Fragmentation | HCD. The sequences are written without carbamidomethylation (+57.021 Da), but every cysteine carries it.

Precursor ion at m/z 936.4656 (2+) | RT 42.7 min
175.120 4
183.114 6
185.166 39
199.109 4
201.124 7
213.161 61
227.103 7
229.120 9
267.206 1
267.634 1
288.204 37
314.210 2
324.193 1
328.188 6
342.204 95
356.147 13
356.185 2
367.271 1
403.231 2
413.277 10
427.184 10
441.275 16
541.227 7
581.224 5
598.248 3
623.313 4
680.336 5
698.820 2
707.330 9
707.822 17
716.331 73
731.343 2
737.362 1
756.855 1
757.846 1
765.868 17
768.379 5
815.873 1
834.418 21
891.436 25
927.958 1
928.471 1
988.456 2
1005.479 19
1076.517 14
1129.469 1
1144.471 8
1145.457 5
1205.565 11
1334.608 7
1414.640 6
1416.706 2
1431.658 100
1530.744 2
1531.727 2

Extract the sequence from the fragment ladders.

The neutral mass calculated from the precursor m/z 936.4656 and charge 2+ is 1870.917 Da.

The y series goes from the C-terminus, and its starting value is water plus a proton (19.018):
y1 175.120: +156.102 = R
y2 288.204: +113.084 = L/I
y3 403.231: +115.027 = D
y5 623.313: +220.082 = a gap consistent with G + Y
y6 680.336: +57.023 = G
y7 737.362: +57.026 = G
y8 834.418: +97.056 = P
y9 891.436: +57.018 = G
y10 1005.479: +114.043 = N
y11 1076.517: +71.038 = A
y12 1205.565: +129.048 = E
y13 1334.608: +129.043 = E
y14 1431.658: +97.050 = P
y15 1530.744: +99.086 = V
MH+ minus the last y ion: 341.18 = residues left unassigned

Beginning at a proton (1.007), read the b ions from the N-terminus:
b2 213.161: +212.154 = a gap consistent with L/I + V
b3 342.204: +129.043 = E
b4 441.275: +99.071 = V

Partial sequence: {212.154}EVPEEANGPGG{220.082}DLR. Read L as L or I.

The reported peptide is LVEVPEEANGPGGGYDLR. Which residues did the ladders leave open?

212.154: LV, 212.152 by calculation
220.082: GY, 220.085 by calculation
The whole peptide comes to 1870.906 Da, against 1870.917 measured.

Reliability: 99%
What each peak is: 1431.658 [y14] | 342.204 [b3] | 716.331 [y14(2+)] | 213.161 [b2] | 185.166 [a2] | 288.204 [y2] | 891.436 [y9] | 834.418 [y8] | 1005.479 [y10] | 765.868 [y15(2+)] | 707.822 [y14-NH3(2+)] | 441.275 [b4] | 1076.517 [y11] | 356.147 [internal PEE] | 1205.565 [y12] | 413.277 [a4] | 427.184 [internal PEEA] | 229.120 [internal VE] | 707.330 [y14-H2O(2+)] | 541.227 [internal PEEAN] | 201.124 [internal VE-CO] | 227.103 [internal PE] | 1334.608 [y13] | 1414.640 [y14-NH3] | 328.188 [internal VEV] | 680.336 [y6] | 199.109 [internal PE-CO] | 175.120 [y1] | 623.313 [y5] | 598.248 [internal PEEANG] | 403.231 [y3] | 988.456 [y10-NH3] | 314.210 [a3] | 1530.744 [y15] | 756.855 [y15-H2O(2+)] | 737.362 [y7] | 927.958 [parent-NH3(2+)] | 324.193 [b3-H2O]